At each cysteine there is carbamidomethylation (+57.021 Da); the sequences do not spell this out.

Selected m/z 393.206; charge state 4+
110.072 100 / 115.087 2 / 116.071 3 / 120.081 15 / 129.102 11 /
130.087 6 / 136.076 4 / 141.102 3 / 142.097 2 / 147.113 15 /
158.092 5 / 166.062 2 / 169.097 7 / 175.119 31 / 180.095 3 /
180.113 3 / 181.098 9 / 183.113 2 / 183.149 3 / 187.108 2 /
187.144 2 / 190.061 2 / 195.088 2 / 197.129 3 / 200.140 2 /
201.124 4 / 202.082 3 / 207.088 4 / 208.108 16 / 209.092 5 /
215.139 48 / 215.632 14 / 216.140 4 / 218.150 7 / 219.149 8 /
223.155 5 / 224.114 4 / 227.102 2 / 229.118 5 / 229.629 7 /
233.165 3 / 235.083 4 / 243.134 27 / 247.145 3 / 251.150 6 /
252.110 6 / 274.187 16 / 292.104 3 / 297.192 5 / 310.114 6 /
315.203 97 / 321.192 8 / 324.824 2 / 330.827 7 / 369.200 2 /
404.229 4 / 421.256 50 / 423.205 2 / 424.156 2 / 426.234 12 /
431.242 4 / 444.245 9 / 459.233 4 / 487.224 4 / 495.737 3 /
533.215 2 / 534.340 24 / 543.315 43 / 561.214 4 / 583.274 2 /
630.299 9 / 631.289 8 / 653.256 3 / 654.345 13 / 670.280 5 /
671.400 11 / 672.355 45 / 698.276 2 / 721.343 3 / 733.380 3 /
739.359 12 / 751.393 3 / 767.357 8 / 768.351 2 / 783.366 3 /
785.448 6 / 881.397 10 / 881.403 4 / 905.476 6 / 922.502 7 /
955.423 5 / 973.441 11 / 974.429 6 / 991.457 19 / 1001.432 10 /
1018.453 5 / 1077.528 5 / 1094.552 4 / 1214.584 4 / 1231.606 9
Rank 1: QPLHGDHNHLFVR, probability 99%
Modifications: none
Formula: C70H104N24O18
Theoretical neutral mass: 1568.7960 Da
Share of listed intensity explained: 39%
Stretches of unproven order: Q1-L3, G5-D6
Assigned peaks: 175.119 is y1+, 274.187 is y2+, 421.256 is y3+, 534.340 is y4+, 671.400 is y5+, 785.448 is y6+, 922.502 is y7+, 1094.552 is y9+, 1231.606 is y10+, 158.092 is y1-NH3+, 404.229 is y3-NH3+, 905.476 is y7-NH3+, 1077.528 is y9-NH3+, 1214.584 is y10-NH3+, 208.108 is b2-H2O+, 209.092 is b2-NH3+, 321.192 is b3-H2O+, 459.233 is b4-NH3+, 229.629 is b4-H2O++, 630.299 is b6-H2O+, 631.289 is b6-NH3+, 767.357 is b7-H2O+, 768.351 is b7-NH3+, 881.403 is b8-H2O+, 1018.453 is b9-H2O+, 310.114 is HGD internal, 424.156 is GDHN internal, 110.072 is immonium H, 120.081 is immonium F

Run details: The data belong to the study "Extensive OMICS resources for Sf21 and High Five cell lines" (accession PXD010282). The study's record names Spodoptera frugiperda and Trichoplusia ni. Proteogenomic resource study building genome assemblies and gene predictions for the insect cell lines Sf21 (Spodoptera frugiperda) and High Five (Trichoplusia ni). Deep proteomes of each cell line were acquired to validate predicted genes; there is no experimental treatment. Recorded for this sample: strain: Sf21; material: cells; extract: tryptic peptides, high pH reversed-phase prefractionated; method: MaxQuant Andromeda peak list, HCD FTMS. Proteolytic enzyme: trypsin. Processing: isotope clusters collapsed and converted to charge 1; other peaks left as measured.